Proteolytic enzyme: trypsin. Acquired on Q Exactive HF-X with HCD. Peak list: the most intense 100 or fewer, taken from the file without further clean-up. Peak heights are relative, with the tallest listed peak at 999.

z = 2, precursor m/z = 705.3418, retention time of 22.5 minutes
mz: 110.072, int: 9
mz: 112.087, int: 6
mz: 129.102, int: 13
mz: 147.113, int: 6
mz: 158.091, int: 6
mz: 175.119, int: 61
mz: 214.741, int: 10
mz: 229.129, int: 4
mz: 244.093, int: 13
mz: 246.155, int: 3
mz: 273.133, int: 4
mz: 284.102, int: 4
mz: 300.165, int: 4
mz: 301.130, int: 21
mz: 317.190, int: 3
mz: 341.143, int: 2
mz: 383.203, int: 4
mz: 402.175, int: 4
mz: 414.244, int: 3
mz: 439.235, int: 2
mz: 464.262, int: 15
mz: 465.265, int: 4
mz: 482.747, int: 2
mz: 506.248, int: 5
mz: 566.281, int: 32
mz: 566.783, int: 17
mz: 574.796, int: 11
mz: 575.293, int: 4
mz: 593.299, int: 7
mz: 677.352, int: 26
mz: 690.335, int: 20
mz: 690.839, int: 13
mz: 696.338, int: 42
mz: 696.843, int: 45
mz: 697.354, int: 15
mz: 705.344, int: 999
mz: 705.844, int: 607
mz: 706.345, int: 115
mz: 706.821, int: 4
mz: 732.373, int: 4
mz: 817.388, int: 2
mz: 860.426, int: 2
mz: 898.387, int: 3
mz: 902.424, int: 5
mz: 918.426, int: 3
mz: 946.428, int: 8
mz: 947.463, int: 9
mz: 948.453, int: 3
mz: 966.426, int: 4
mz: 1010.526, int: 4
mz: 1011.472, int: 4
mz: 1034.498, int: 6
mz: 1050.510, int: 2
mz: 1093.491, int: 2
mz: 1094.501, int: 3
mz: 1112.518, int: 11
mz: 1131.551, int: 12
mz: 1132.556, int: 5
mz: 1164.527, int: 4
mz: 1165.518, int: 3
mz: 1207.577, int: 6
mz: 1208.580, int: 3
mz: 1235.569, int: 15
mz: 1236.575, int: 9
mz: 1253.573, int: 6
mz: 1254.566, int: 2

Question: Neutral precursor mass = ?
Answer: 1408.669 Da, where the mass equals 2 times (m/z − 1.00728).

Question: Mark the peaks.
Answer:
- 175.119: y1 +R
- 246.155: y2 +A
- 317.190: y3 +A
- 464.262: y4 +F
- 593.299: y5 +E
- 439.235: y7^2 +QR
- 482.747: y8^2 +S
- 574.796: y10^2 +PS
- 817.388: b8
- 946.428: b9 +E
- 1093.491: b10 +F
- 1164.527: b11 +A
- 1235.569: b12 +A
- 158.091: y1-NH3
- 229.129: y2-NH3
- 300.165: y3-NH3
- 732.373: y6-NH3
- 860.426: y7-NH3
- 947.463: y8-NH3
- 1034.498: y9-NH3
- 1131.551: y10-NH3
- 566.281: y10-NH3^2
- 244.093: b3-H2O
- 341.143: b4-H2O
- 918.426: a9
- 1207.577: a12
- 696.338: parent-H2O^2
- 696.843: parent-NH3^2
- 705.344: parent^2
- 112.087: immonium R-NH3
- 465.265: y4+i
- 566.783: y10-NH3^2+i
- 575.293: y10^2+i
- 705.844: parent^2+i
- 706.345: parent^2+2i
- 1094.501: b10+i
- 1132.556: y10-NH3+i
- 1208.580: a12+i
- 1236.575: b12+i

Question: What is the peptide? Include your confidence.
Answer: SSSPSSQREFAAR [99%]

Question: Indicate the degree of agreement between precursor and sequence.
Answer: The theoretical value, m/z 705.3420, yields a relative error of -0.3 ppm.

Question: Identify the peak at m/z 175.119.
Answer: The peak at m/z 175.119 comes from y1, that is, the last residue (R), charge 1+.

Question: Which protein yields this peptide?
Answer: Lamina-associated polypeptide 2, isoforms alpha/zeta (Tmpo, Q61033), residues 289 to 301.

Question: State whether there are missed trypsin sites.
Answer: 1, C-terminal to R8.